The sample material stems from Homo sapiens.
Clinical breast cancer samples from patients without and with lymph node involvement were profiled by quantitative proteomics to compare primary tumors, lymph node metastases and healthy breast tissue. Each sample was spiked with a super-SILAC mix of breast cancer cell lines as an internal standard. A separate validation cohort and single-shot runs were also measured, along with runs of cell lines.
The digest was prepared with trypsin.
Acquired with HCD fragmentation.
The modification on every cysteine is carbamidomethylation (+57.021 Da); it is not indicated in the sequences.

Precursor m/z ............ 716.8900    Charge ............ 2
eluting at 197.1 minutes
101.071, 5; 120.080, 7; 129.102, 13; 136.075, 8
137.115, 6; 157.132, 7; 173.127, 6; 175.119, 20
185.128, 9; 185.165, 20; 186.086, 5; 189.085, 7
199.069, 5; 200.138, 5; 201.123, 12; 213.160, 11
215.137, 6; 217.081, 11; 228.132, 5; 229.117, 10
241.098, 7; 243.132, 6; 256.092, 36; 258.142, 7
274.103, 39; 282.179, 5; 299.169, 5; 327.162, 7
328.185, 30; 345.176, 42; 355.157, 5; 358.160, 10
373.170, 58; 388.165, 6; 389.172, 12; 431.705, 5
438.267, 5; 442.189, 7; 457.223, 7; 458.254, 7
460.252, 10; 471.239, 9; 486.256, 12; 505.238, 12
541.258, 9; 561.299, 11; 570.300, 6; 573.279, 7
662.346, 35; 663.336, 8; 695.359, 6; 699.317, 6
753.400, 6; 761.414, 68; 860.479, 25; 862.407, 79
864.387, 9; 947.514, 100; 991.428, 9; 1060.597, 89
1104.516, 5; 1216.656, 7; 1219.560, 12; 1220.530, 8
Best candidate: N[Deamidated]TGVISVVTTGLDR
Confidence: 0.90
PTMs: deamidation on N1
Calculated mass: 1431.7569 Da
Share of listed intensity explained: 62%
Observed mass: 1431.765 Da
Annotated peaks: 173.127 [IS-CO internal] | 175.119 [y1] | 185.165 [VI-CO internal] | 189.085 [a2] | 199.069 [b2-H2O] | 201.123 [IS internal] | 213.160 [VI internal] | 217.081 [b2] | 229.117 [LD internal] | 256.092 [b3-H2O] | 258.142 [TGV internal] | 274.103 [b3] | 345.176 [a4] | 355.157 [b4-H2O] | 373.170 [b4] | 460.252 [y4] | 486.256 [b5] | 561.299 [y5] | 662.346 [y6] | 761.414 [y7] | 860.479 [y8] | 947.514 [y9] | 1060.597 [y10]